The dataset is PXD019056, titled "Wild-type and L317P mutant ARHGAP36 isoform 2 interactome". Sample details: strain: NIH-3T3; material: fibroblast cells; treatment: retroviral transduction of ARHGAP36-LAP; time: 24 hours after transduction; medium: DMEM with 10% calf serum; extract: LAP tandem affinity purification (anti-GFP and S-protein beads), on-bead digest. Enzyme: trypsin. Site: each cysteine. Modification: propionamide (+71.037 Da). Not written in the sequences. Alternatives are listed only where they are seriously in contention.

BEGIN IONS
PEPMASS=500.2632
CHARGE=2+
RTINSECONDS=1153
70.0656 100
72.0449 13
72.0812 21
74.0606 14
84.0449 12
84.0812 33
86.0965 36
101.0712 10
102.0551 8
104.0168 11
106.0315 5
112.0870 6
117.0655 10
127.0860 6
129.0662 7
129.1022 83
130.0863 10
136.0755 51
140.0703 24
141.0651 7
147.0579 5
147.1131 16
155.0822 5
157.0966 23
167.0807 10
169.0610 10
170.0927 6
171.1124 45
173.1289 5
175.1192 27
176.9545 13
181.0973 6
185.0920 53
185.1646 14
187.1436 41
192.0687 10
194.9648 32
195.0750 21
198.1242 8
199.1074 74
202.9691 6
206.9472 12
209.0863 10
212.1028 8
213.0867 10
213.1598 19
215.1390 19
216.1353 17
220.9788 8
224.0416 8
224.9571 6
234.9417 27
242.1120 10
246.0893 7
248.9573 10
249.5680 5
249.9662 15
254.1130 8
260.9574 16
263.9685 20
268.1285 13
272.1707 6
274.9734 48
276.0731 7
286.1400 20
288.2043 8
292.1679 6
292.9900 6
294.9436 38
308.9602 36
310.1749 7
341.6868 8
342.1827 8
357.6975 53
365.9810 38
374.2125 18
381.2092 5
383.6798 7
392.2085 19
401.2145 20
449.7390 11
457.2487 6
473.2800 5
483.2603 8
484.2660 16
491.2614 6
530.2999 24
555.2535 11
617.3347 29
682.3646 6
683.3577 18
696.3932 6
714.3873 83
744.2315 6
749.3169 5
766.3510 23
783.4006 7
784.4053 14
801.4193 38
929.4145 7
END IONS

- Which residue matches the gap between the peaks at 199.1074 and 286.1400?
  The gap amounts to 87.0326; the matching residue is serine (S) at residue mass 87.0320.

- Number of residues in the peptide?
  It has 11 residues.

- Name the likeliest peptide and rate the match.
  TPSPSGVAAGR, probability 99%

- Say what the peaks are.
  - P immonium, 70.0656
- y8, 714.3873
- b2, 199.1074
- y8(2+), 357.6975
- a2, 171.1124
- y9, 801.4193
- y7, 617.3347
- y1, 175.1192
- y6, 530.2999
- V immonium, 72.0812
- b3, 286.1400
- y9(2+), 401.2145
- y9-18(2+), 392.2085
- y4, 374.2125
- a1, 74.0606
- b3-18, 268.1285
- y10(2+), 449.7390
- internal PSG, 242.1120
- y9-18, 783.4006
- precursor-18(2+), 491.2614
- b2-18, 181.0973
- R-17 immonium, 112.0870
- y5, 473.2800

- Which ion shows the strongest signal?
  m/z 70.0656 is due to P immonium, that is, the immonium ion of proline.

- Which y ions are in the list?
  y1, y4, y5, y6, y7, y8, y9 and y10.

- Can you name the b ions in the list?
  b2 and b3.

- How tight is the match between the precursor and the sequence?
  Since the calculated m/z is 500.2645, the error works out to -2.7 ppm.